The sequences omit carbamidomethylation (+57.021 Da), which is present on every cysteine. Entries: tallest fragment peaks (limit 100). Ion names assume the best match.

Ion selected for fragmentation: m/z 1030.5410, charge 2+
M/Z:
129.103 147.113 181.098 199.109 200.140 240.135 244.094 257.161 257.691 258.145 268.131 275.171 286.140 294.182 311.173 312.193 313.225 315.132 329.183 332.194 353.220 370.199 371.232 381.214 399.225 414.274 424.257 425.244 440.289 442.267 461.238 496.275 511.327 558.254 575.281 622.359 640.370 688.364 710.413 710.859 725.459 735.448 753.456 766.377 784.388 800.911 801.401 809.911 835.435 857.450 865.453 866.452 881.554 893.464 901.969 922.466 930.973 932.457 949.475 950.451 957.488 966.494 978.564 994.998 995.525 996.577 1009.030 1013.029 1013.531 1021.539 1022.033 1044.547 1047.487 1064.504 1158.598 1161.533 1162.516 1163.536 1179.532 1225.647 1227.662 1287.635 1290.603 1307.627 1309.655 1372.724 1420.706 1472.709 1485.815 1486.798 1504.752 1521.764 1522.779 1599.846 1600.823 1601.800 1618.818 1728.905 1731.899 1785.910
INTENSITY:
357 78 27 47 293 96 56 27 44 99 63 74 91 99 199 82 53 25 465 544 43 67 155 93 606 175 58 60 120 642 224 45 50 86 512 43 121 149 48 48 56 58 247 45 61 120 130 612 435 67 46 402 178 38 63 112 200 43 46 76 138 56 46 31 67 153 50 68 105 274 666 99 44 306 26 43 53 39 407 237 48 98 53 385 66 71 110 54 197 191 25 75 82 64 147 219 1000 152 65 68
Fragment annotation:
- y1+ +K, 147.113
- y2+ +Q, 275.171
- y3+ +G, 332.194
- y4+ +E, 461.238
- y5+ +N, 575.281
- y6+ +I, 688.364
- y7+ +F, 835.435
- y9+ +ND, 1064.504
- y10+ +D, 1179.532
- y11+ +K, 1307.627
- y12+ +L, 1420.706
- y12++, 710.859
- y13+ +T, 1521.764
- y14+ +P, 1618.818
- y14++, 809.911
- y15+ +L, 1731.899
- y15++, 866.452
- y16++ +E, 930.973
- b2+ +AK, 200.140
- b3+ +E, 329.183
- b4+ +L, 442.267
- b6+ +PT, 640.370
- b7+ +L, 753.456
- b8+ +K, 881.554
- b9+ +D, 996.577
- b11+ +ND, 1225.647
- b12+ +F, 1372.724
- b14+ +IN, 1599.846
- b16+ +EG, 1785.910
- b16++, 893.464
- b17++ +Q, 957.488
- y1-H2O+, 129.103
- y2-H2O+, 257.161
- y2-NH3+, 258.145
- y5-NH3+, 558.254
- y8-H2O+, 932.457
- y9-NH3+, 1047.487
- y10-NH3+, 1162.516
- y11-NH3+, 1290.603
- y14-NH3+, 1601.800
- y14-H2O++, 800.911
- y14-NH3++, 801.401
- y15-H2O++, 857.450
- y16-NH3++, 922.466
- b3-H2O+, 311.173
- b4-H2O+, 424.257
- b4-NH3+, 425.244
- b6-H2O+, 622.359
- b7-H2O+, 735.448
- b9-H2O+, 978.564
- a4+, 414.274
- a7+, 725.459
- p-H2O++, 1021.539
- p-NH3++, 1022.033
- internal PT-H2O, 181.098
- internal PT, 199.109
- internal NE, 244.094
- internal LPT-H2O, 294.182
- internal LPT, 312.193
- internal EGQ, 315.132
- internal KEL-H2O, 353.220
- internal KEL, 371.232
- internal PTLK, 440.289
- y13+ 13C, 1522.779
Leading candidate: AKELPTLKDNDFINEGQK
Chance of being right: 99%
Runners-up: nothing close
Elemental formula: C90H146N24O31 | Error: +4.3 ppm | Matched intensity: 79% | Backbone bonds with an ion: 15 of 17 | Taxon: Homo sapiens | Precursor neutral mass: 2059.067 Da | Residues the ladder does not order: A1-K2, N10-D11

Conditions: Source organism: Homo sapiens. Proteins were proteolysed with trypsin. MS/MS fragmentation: HCD.